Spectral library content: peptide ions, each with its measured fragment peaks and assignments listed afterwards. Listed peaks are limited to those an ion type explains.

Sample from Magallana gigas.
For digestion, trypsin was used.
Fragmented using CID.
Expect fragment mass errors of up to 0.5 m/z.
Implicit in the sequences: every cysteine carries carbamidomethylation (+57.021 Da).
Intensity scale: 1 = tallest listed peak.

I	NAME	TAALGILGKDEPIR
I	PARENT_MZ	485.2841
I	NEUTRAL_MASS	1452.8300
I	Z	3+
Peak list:
145.1:0.02 "a(2)"
173.1:0.04 "b(2)"
244.2:0.02 "b(3)"
357.3:0.02 "b(4)"
407.9:0.03 "y(7)^2"
464.2:0.03 "y(8)^2"
535.4:0.02 "b(11)^2"
549.5:0.19 "y(10)^2"
606.0:0.16 "y(11)^2"
641.6:1.00 "y(12)^2"
677.2:0.05 "y(13)^2"
Confidence: almost certain, 99%

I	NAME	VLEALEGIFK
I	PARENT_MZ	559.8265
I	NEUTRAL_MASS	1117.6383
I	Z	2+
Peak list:
185.2:0.11 "a(2)"
213.2:0.16 "b(2)"
294.3:0.08 "y(2)"
342.3:0.07 "b(3)"
413.4:0.11 "b(4)"
453.7:0.06 "y(8)^2"
464.4:0.16 "y(4)"
498.4:0.06 "a(5)"
510.4:0.07 "y(9)^2"
526.4:0.13 "b(5)"
593.4:0.21 "y(5)"
655.4:0.11 "b(6)"
706.6:0.25 "y(6)"
707.6:0.09 "y(6) 13C"
777.5:0.31 "y(7)"
825.5:0.10 "b(8)"
906.5:1.00 "y(8)"
907.5:0.07 "y(8) 13C"
972.6:0.05 "b(9)"
Confidence: almost certain, 99%

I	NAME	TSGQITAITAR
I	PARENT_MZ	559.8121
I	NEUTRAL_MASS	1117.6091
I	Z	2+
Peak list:
189.0:0.06 "b(2)"
347.3:0.31 "y(3)"
356.3:0.05 "b(4)-18"
374.2:0.18 "b(4)"
460.3:0.32 "y(4)"
461.2:0.04 "y(4) 13C"
465.7:0.06 "y(9)^2"
469.2:0.12 "b(5)-18"
487.2:0.33 "b(5)"
488.2:0.05 "b(5) 13C"
531.2:0.31 "y(5)"
532.3:0.10 "y(5) 13C"
550.6:0.56 "p-18^2"
570.2:0.07 "b(6)-18"
588.2:0.11 "b(6)"
632.4:1.00 "y(6)"
633.4:0.34 "y(6) 13C"
641.3:0.07 "b(7)-18"
659.3:0.14 "b(7)"
745.5:0.56 "y(7)"
746.4:0.22 "y(7) 13C"
754.4:0.06 "b(8)-18"
772.3:0.13 "b(8)"
873.4:0.09 "b(9) or y(8)"
930.5:0.23 "y(9)"
931.6:0.09 "y(9) 13C"
Confidence: almost certain, 99%